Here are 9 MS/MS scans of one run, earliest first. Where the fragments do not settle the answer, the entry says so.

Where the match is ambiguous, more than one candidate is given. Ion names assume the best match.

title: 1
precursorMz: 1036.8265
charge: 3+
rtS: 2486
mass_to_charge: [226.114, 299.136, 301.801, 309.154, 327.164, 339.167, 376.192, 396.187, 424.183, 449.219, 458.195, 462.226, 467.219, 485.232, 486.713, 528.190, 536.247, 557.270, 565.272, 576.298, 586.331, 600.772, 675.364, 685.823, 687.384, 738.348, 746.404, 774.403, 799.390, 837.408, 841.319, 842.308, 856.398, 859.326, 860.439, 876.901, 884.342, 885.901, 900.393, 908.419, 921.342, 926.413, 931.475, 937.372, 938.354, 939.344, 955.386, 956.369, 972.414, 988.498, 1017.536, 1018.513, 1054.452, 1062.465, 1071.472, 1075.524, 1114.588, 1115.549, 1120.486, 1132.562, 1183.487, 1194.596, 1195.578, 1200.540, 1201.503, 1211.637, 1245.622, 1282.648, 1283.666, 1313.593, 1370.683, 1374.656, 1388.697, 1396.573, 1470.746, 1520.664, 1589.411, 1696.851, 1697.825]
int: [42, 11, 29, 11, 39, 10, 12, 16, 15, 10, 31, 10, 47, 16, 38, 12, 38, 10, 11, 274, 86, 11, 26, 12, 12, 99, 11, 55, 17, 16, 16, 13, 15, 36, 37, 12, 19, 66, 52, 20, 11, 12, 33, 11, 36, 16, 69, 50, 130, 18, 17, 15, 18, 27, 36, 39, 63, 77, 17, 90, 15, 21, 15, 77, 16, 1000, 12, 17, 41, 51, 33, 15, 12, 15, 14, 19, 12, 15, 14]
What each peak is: y4 (376.192), y6 (586.331), y7 (687.384), y8 (774.403), y11 (1017.536), y12 (1114.588), y13 (1211.637), y16 (1470.746), b11 (972.414), y13-NH3 (1194.596), b10-NH3 (884.342), b11-NH3 (955.386), b16-NH3 (1396.573), int. TPQ-H2O (309.154), int. TPQ (327.164), int. PPSG (339.167), int. PQTSA (485.232)
Plausible peptides:
1. NNANGSTNGAAPAN[Deamidated]GTPQTSAPPSGVSTPIGSGR - 0.75
2. anything else - 0.25

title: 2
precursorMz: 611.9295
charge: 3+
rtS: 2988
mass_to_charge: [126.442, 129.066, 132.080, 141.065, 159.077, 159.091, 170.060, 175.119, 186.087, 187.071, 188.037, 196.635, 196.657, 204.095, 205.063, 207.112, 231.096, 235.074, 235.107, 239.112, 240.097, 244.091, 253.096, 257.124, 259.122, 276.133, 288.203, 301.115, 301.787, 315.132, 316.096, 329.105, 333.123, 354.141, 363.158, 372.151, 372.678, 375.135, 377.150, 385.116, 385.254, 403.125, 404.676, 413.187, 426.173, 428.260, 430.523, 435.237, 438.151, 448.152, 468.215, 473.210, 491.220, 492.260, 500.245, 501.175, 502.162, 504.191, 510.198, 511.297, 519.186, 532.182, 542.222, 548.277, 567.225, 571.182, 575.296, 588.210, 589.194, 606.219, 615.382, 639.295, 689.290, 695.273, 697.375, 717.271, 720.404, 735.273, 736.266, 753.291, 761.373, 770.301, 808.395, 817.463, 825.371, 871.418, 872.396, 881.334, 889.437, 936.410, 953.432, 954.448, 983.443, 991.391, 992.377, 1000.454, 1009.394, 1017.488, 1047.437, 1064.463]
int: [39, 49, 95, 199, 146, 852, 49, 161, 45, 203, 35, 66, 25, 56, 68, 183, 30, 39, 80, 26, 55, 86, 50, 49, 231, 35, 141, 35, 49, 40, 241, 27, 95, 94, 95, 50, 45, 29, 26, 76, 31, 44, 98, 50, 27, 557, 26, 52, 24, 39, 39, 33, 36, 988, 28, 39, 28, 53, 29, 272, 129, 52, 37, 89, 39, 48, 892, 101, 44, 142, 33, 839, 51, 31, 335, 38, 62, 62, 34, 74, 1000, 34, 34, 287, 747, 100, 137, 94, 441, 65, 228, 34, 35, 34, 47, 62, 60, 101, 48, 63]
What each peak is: y1 (175.119), y2 (288.203), y5 (639.295), y6 (825.371), y6++ (413.187), y7 (953.432), b2 (187.071), b3 (315.132), b4 (372.151), b5 (519.186), b6 (606.219), b7 (753.291), b8 (881.334), b9 (1009.394), y6-NH3++ (404.676), y7-NH3 (936.410), y8-NH3 (1064.463), b4-H2O (354.141), b5-H2O (501.175), b5-NH3 (502.162), b6-CH4SO (542.222), b6-H2O (588.210), b6-NH3 (589.194), b7-CH4SO (689.290), b7-H2O (735.273), b7-NH3 (736.266), b9-H2O (991.391), b9-NH3 (992.377), a2 (159.077), int. DQG (301.115), int. QGM[Oxidation] (333.123), int. DQGM[Oxidation] (448.152), int. M[Oxidation]SFQ (510.198), imm(W) (159.091)
Plausible peptides:
1. ADQGM[Oxidation]SFQQWMGM[Dioxidation]LR - 0.50
2. ADQGM[Oxidation]SFQQWM[Dioxidation]GMLR - 0.40
Organism: Sordaria macrospora

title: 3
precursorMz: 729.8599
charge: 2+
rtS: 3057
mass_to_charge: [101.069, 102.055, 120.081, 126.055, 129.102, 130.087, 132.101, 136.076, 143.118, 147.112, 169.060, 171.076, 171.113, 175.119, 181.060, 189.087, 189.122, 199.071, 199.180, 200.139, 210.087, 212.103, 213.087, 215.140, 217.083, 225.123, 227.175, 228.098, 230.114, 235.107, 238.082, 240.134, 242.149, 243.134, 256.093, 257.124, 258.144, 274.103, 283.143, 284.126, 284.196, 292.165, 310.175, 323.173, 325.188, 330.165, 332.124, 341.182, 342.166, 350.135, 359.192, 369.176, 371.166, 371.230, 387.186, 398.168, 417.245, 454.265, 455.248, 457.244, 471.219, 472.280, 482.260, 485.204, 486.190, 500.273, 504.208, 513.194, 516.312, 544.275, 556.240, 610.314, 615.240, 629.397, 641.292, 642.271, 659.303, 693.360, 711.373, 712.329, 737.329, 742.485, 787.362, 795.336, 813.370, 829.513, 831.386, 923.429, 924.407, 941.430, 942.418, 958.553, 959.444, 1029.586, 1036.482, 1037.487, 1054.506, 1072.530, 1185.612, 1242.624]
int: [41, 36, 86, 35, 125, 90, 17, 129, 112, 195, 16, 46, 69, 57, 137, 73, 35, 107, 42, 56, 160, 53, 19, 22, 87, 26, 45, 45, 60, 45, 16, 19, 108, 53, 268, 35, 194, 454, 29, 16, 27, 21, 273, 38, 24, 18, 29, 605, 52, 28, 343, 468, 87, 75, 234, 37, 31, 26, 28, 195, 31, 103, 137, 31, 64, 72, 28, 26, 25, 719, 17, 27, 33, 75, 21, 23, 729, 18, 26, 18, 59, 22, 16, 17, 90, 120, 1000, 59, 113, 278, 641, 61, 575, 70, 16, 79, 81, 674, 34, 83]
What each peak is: y1 (147.112), y2 (310.175), y3 (457.244), y4 (544.275), y5 (659.303), y7 (831.386), y8 (959.444), y9 (1072.530), y10 (1185.612), y11 (1242.624), b2 (217.083), b3 (274.103), b4 (387.186), b5 (500.273), y1-H2O (129.102), y1-NH3 (130.087), y2-H2O (292.165), y5-H2O (641.292), y5-NH3 (642.271), y6-H2O (712.329), y7-H2O (813.370), y8-H2O (941.430), y8-NH3 (942.418), y8-H2O++ (471.219), b2-H2O (199.071), b3-H2O (256.093), b4-H2O (369.176), b5-H2O (482.260), b6-H2O (610.314), a1 (102.055), a2 (189.087), a4 (359.192), int. GL-CO (143.118), int. GL (171.113), int. LL-CO (199.180), int. QT-H2O (212.103), int. LL (227.175), int. QT (230.114), int. SF (235.107), int. SGL-H2O (240.134), int. LQ (242.149), int. SGL (258.144), int. GLL (284.196), int. N[Deamidated]SF-H2O (332.124), int. N[Deamidated]SF (350.135), int. SGLL (371.230), int. SFY (398.168), int. N[Deamidated]SFY (513.194), imm(Q) (101.069), imm(F) (120.081), imm(Y) (136.076)
Plausible peptides:
1. ESGLLQTAN[Deamidated]SFYK - 0.99
Organism: Sordaria macrospora
Residues the ladder does not order: E1-S2, T7-A8

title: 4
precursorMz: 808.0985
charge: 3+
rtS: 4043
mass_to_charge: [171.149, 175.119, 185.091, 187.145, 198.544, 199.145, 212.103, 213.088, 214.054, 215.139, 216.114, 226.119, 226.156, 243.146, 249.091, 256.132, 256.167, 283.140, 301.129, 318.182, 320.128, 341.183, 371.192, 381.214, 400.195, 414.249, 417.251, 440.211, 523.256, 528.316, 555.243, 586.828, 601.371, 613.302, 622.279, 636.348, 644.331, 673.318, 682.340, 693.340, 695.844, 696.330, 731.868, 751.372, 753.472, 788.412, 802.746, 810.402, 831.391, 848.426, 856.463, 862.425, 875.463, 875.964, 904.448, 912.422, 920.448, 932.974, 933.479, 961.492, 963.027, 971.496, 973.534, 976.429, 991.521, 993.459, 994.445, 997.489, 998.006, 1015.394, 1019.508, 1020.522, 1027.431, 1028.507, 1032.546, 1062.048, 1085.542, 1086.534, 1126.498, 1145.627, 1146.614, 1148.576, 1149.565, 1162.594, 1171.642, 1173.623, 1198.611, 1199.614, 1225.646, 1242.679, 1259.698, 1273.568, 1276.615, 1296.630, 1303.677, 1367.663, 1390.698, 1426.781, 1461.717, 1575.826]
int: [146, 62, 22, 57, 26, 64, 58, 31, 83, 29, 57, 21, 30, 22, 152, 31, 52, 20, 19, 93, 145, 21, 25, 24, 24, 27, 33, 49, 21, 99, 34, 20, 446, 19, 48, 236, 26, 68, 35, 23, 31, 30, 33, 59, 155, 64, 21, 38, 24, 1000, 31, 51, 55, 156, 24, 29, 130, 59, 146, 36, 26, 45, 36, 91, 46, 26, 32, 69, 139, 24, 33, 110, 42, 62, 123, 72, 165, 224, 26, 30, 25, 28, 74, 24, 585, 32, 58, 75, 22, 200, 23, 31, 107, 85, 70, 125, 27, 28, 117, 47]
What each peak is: y1 (175.119), y4 (523.256), y5 (636.348), y6 (751.372), y7 (848.426), y8 (961.492), y9 (1032.546), y10 (1145.627), y15++ (875.463), y16++ (932.974), y17++ (997.489), b6 (673.318), b12 (1390.698), b12++ (695.844), b13 (1461.717), y7-NH3 (831.391), b3-H2O (283.140), int. PDLN (440.211)
Plausible peptides:
1. VSNKEN[Deamidated]GYRDIIAIPDLNSFR - 0.90
Organism: Sordaria macrospora
Residues the ladder does not order: V1-K4, G7-I11, N18-F20

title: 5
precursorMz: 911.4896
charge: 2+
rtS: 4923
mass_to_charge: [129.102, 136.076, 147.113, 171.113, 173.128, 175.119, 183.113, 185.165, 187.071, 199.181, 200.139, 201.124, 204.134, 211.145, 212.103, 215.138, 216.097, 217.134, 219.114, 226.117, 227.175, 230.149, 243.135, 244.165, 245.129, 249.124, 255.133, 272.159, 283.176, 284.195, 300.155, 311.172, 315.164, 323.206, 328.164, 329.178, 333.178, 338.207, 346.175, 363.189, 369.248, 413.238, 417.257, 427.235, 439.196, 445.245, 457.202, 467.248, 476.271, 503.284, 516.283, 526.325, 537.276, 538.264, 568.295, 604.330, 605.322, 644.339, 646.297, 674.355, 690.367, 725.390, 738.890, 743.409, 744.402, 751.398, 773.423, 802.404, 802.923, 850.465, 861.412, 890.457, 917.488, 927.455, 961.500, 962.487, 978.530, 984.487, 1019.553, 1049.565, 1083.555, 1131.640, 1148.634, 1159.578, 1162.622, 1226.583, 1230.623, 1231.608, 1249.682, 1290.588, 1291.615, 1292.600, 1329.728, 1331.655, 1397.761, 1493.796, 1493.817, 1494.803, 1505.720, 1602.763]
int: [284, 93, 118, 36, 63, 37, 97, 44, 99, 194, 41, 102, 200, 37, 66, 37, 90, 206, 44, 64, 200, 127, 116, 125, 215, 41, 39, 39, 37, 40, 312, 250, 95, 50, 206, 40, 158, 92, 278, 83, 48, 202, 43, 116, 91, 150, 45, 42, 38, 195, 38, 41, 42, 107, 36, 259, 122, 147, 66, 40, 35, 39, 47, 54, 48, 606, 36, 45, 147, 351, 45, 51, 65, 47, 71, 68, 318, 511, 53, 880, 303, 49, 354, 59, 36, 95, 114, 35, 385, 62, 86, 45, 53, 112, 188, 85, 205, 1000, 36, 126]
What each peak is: y1 (147.113), y2 (204.134), y3 (333.178), y5 (503.284), y6 (604.330), y7 (751.398), y8 (850.465), y9 (978.530), y10 (1049.565), y11 (1148.634), y12 (1249.682), y14 (1493.796), b2 (201.124), b3 (329.178), b6 (674.355), b7 (773.423), y1-H2O (129.102), y3-H2O (315.164), y9-NH3 (961.500), y10-H2O++ (516.283), y13-NH3++ (690.367), y14-NH3++ (738.890), y15-NH3++ (802.923), b2-H2O (183.113), b3-H2O (311.172), a2 (173.128), int. TVA (272.159), int. GIE (300.155), int. PFT-H2O (328.164), int. PFT (346.175), int. PFTV (445.245), int. PFTVAQ (644.339)
Plausible peptides:
1. LSQPFTVAQVFTGIEGK - 0.99
Organism: Sordaria macrospora
Residues the ladder does not order: L1-S2, P4-F5, G13-I14

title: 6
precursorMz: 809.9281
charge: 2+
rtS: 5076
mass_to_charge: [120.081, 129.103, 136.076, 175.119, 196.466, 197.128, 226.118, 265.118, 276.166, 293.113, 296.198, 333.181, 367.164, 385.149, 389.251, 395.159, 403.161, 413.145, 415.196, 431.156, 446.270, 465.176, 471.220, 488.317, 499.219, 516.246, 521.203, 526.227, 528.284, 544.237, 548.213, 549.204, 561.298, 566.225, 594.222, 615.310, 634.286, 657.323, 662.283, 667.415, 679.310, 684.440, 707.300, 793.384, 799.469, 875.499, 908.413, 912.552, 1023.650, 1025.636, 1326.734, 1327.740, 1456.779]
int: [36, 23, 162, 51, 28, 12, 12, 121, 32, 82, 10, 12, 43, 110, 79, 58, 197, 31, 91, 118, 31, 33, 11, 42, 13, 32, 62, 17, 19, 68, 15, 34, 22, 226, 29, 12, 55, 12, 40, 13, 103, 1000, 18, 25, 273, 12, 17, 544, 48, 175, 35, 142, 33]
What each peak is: y1 (175.119), y2 (276.166), y3 (389.251), y4 (488.317), y6 (684.440), y7 (799.469), y8 (912.552), y9 (1025.636), y12 (1326.734), b2 (293.113), b5 (594.222), b6 (707.300), y6-NH3 (667.415), a2 (265.118), a5 (566.225), a6 (679.310), int. PV (197.128), int. PVV (296.198), int. N[Ammonia-loss]GFI (415.196), int. EN[Ammonia-loss]GF (431.156), imm(F) (120.081), imm(Y) (136.076)
Plausible peptides:
1. YEN[Ammonia-loss]GFILDPVVITR - 0.70
2. anything else - 0.30

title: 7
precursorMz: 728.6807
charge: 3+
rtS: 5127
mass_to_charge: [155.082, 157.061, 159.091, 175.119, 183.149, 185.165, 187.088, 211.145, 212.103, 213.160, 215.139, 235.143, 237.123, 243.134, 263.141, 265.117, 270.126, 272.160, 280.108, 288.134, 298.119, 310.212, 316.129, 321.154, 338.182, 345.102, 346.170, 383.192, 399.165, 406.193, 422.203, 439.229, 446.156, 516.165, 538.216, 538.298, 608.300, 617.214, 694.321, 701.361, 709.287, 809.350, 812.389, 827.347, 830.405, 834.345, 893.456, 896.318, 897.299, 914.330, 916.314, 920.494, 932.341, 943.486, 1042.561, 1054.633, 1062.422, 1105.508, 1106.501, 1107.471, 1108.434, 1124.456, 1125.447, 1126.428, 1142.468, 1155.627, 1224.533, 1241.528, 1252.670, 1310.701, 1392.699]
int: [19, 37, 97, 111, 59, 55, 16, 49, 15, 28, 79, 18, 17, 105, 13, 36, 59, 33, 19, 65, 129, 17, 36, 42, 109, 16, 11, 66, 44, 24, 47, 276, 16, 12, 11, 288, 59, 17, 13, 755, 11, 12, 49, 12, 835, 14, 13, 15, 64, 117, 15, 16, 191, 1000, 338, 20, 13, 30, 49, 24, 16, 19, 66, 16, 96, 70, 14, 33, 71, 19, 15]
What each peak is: y1 (175.119), y2 (338.182), y3 (439.229), y4 (538.298), y5 (701.361), y6 (830.405), y7 (943.486), y8 (1042.561), y9 (1155.627), b2 (316.129), b8 (932.341), b10 (1142.468), y2-NH3 (321.154), y3-NH3 (422.203), y6-H2O (812.389), b2-H2O (298.119), b3-H2O (399.165), b8-H2O (914.330), b10-H2O (1124.456), b10-NH3 (1125.447), a2 (288.134), int. GP (155.082), int. PL-CO (183.149), int. LV-CO (185.165), int. PL (211.145), int. LV (213.160), int. LE-CO (215.139), int. YV-CO (235.143), int. TY-CO (237.123), int. LE (243.134), int. YV (263.141), int. TY (265.117), int. PLV (310.212), int. NDN[Deamidated] (345.102), int. N[Deamidated]GPL (383.192), imm(W) (159.091)
Plausible peptides:
1. EWTNNDN[Deamidated]GPLVLEYVTYR - 0.65
2. EWTNN[Deamidated]DNGPLVLEYVTYR - 0.15
3. EWTN[Deamidated]NDNGPLVLEYVTYR - 0.10
Organism: Sordaria macrospora

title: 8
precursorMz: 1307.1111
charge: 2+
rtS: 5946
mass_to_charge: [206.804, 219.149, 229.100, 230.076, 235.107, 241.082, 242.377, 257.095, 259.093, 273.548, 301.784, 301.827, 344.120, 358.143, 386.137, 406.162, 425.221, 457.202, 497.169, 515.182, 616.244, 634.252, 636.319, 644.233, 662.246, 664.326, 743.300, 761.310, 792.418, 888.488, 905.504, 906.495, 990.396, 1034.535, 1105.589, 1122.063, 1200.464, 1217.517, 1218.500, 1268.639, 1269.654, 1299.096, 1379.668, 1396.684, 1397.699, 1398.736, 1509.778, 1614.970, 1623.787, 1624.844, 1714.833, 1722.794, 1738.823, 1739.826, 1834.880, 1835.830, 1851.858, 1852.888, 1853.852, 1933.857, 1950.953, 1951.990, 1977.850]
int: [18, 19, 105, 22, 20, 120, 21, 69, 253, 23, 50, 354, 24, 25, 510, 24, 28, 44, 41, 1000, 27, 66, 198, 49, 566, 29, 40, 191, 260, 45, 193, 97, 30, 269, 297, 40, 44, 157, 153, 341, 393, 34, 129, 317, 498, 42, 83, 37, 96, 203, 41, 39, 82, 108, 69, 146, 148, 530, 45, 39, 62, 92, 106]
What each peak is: y3 (425.221), y5 (636.319), y6 (792.418), y7 (905.504), y8 (1034.535), y9 (1105.589), y10 (1268.639), y11 (1396.684), y12 (1509.778), y15 (1852.888), y16 (1951.990), b2 (257.095), b3 (386.137), b4 (515.182), b5 (662.246), b6 (761.310), b8 (990.396), b10 (1217.517), y7-NH3 (888.488), y11-NH3 (1379.668), y15-H2O (1834.880), b4-H2O (497.169), b5-H2O (644.233), b6-H2O (743.300), b10-NH3 (1200.464), a2 (229.100), a3 (358.143), a5 (634.252), int. ND (230.076), int. YA (235.107), int. EE-H2O (241.082), int. EE (259.093), int. NDN (344.120), int. EEF (406.162), int. NDNI (457.202), y11 13C (1397.699)
Plausible peptides:
1. C[Pyro-carbamidomethyl]LEEFVNDNIQYAEIRPNFMK - 0.75
2. anything else - 0.25

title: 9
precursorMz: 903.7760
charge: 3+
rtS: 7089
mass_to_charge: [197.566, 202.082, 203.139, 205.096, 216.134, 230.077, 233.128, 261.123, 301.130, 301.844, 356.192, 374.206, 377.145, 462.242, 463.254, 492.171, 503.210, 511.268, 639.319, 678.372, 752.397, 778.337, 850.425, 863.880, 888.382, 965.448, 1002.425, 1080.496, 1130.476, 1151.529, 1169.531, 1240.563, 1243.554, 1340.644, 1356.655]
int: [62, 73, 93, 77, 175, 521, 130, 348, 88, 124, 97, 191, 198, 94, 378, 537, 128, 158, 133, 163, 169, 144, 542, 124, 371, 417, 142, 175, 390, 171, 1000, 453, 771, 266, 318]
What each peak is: y2 (203.139), y4 (463.254), y6 (678.372), y8 (850.425), y9 (965.448), y11 (1169.531), y12 (1240.563), b2 (230.077), b3 (377.145), b4 (492.171), b7 (888.382), b8 (1002.425), b9 (1130.476), b10 (1243.554), b11 (1356.655), y11-H2O (1151.529), a2 (202.082), int. GF (205.096), int. SK (216.134), int. PY-CO (233.128), int. PY (261.123), int. WN (301.130), int. NQL (356.192), int. PYL (374.206), int. PLWNQ (639.319)
Plausible peptides:
1. NDFDPLWNQLLIAGFDGDSKPYLA - 0.99
Organism: Sordaria macrospora
Residues the ladder does not order: N1-D2, P5-W7, G14-F15, G17-D18, S19-K20, P21-Y22, L23-A24

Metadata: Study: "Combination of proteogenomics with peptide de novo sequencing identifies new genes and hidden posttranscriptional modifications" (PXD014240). Species of origin: Sordaria macrospora. The protein sample was treated with trypsin for digestion.